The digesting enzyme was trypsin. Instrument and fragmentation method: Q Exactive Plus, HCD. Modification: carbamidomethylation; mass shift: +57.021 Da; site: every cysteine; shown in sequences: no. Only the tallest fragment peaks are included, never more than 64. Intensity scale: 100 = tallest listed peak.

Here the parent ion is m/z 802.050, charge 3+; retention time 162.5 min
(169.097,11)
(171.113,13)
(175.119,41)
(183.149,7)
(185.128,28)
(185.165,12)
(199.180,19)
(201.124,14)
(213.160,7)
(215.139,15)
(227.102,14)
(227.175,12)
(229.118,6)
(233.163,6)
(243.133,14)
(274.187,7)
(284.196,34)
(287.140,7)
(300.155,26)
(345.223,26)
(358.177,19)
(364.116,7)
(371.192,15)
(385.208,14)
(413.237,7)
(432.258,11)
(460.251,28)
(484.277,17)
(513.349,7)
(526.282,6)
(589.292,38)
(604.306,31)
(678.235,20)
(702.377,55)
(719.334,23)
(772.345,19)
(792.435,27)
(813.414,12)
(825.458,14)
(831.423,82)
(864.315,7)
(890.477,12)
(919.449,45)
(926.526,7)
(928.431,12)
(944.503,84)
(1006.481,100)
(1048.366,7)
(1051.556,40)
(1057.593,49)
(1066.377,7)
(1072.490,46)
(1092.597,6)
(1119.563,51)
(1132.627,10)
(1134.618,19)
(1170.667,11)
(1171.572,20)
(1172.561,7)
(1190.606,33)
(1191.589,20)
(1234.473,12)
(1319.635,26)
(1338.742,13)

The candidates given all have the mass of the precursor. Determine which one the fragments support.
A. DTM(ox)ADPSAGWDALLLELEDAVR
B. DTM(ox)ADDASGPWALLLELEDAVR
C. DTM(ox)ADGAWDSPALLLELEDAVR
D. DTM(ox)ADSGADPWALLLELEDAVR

C.

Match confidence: 99%
Fragment assignments:
- 175.119: y1
- 274.187: y2
- 345.223: y3
- 460.251: y4
- 589.292: y5
- 702.377: y6
- 831.423: y7
- 944.503: y8
- 1057.593: y9
- 1170.667: y10
- 1338.742: y12
- 364.116: b3
- 678.235: b7
- 864.315: b8
- 1066.377: b10
- 1234.473: b12
- 813.414: y7-18
- 890.477: y16-18(2+)
- 1048.366: b10-18